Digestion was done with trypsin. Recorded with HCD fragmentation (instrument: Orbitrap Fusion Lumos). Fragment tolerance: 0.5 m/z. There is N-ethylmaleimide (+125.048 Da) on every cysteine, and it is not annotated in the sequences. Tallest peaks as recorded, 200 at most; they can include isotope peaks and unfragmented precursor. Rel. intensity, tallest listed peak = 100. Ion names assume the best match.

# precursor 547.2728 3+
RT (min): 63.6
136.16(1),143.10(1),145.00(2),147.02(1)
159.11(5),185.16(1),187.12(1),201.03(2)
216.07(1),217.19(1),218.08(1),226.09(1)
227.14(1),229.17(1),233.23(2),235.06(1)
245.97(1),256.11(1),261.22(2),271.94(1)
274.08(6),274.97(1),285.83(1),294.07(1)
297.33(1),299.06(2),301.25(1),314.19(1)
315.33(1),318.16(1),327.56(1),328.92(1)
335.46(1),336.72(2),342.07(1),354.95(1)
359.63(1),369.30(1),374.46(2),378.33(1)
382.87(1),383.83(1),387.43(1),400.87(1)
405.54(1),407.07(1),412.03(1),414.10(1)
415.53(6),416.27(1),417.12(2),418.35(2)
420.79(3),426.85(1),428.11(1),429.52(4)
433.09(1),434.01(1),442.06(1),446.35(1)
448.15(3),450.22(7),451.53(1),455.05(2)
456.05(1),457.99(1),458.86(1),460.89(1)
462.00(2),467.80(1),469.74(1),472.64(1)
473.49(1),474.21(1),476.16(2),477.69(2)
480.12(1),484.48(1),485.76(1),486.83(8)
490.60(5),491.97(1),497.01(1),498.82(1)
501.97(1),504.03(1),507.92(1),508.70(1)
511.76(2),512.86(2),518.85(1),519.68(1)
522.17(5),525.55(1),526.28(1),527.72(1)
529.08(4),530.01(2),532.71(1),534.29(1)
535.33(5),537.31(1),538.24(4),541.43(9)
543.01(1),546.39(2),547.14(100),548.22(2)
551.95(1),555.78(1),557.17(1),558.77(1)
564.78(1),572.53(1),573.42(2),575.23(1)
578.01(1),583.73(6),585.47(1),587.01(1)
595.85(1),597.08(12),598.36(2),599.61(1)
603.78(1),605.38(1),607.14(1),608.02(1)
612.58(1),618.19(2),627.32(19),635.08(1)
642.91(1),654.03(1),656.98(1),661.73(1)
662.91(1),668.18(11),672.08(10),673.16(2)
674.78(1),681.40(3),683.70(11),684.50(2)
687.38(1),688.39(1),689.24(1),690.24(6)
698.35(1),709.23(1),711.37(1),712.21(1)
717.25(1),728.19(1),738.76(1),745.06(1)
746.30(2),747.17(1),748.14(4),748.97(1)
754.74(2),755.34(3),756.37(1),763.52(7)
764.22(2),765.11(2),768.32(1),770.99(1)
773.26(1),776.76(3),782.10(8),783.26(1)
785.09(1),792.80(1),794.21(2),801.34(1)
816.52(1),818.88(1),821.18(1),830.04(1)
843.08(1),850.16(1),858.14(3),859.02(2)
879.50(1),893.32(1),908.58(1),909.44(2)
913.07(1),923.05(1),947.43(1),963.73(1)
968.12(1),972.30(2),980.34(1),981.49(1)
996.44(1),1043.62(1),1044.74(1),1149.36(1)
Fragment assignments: 147.02 y1, 159.11 W immonium, 336.72 b6 2+, 417.12 b3, 420.79 b7-H2O 2+, 429.52 b7 2+, 450.22 y4, 477.69 b8-H2O 2+, 486.83 b8 2+, 522.17 b9 2+, 541.43 precursor-H2O 3+, 597.08 y5, 668.18 y6, 672.08 b6, 673.16 b6 iso1, 763.52 y13 2+, 782.10 y7, 783.26 y7 iso1, 858.14 b7, 972.30 b8
Potential peptides:
  IFRPASWNAFGMDK: 99%
Modified residues: none
Elemental formula: C76H110N20O19S
Share of listed intensity explained: 22%
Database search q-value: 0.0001